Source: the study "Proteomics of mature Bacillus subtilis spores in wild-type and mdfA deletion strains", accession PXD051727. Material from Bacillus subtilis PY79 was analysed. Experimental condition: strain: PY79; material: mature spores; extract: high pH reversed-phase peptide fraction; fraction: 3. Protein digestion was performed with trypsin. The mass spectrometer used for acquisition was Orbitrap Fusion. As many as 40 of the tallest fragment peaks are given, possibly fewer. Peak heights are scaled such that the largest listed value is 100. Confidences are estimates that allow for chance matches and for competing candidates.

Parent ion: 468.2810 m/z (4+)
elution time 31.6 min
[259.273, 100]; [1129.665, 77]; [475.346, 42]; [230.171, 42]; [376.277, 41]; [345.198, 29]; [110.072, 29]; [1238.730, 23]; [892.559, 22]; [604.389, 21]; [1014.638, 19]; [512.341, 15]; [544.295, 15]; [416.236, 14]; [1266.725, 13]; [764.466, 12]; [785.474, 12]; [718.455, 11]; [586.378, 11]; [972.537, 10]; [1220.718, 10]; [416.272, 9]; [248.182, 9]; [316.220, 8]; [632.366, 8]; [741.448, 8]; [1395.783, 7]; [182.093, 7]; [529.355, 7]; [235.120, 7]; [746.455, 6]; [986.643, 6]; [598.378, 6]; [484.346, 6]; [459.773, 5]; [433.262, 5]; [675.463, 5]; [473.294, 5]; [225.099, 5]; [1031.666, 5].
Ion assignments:
- y1, 376.277
- y2, 475.346
- y3, 604.389
- y4, 741.448
- b1, 345.198
- b2, 416.236
- b3, 544.295
- b5, 1014.638
- b6, 1129.665
- b7, 1266.725
- y3-H2O, 586.378
- a5, 986.643
- a7, 1238.730
- int. K(+229.16)D, 473.294
- immonium H, 110.072
- cleaved tag, 230.171
Call: (+229.16)-N(+0.98)AQLK(+229.16)DHEVK(+229.16) - 99%
Modifications: a TMT 6/10/11-plex tag on the N-terminus, deamidation on N1, a TMT 6/10/11-plex tag on K5 and a TMT 6/10/11-plex tag on K10; Elemental formula: C74[13C]12H143N18[15N]3O24; Monoisotopic mass: 1869.0928 Da; Matched intensity: 57%; Cleavages seen: 8 of 9